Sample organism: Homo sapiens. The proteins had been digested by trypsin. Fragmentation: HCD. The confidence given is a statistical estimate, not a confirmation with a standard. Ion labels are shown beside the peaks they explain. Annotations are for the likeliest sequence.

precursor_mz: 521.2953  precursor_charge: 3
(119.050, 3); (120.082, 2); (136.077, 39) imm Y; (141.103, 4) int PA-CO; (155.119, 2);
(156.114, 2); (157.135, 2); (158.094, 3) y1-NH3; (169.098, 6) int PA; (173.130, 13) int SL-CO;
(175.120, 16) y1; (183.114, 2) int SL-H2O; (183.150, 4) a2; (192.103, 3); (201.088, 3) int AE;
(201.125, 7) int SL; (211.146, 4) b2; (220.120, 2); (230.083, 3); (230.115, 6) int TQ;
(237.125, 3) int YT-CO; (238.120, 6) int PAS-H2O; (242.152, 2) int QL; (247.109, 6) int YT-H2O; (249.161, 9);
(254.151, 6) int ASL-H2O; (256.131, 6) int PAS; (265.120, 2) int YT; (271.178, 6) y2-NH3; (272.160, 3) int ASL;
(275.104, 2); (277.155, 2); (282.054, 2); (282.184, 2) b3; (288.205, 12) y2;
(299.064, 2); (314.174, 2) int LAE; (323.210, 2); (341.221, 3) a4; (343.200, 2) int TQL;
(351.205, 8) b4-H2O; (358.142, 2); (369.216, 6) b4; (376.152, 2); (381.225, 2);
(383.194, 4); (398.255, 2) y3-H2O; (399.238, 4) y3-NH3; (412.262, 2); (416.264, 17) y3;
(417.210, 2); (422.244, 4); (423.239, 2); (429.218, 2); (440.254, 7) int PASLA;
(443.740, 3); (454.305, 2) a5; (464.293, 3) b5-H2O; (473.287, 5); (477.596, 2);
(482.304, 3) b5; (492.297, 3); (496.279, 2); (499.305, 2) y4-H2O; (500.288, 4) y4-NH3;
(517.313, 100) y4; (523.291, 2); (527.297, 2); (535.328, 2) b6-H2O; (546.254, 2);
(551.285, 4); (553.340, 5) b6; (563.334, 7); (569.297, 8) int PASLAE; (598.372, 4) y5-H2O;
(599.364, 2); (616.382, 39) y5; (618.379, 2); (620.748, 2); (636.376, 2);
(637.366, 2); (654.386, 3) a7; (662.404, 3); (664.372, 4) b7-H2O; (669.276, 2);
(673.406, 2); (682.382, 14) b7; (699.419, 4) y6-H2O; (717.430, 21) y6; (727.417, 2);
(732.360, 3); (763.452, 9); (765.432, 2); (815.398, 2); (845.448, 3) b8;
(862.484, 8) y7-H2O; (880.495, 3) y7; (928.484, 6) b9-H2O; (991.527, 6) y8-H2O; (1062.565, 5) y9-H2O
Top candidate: LPASLAEYTVTQLR
Confidence: confident, 99%
Modifications: none | Calculated mass: 1560.8512 Da | Matched intensity: 79% | Backbone bonds with an ion: 12 of 13 | Protein: Vasorin (VASN, Q6EMK4) | Residues: 513-526 | Order not fixed by the main ion series: L1-P2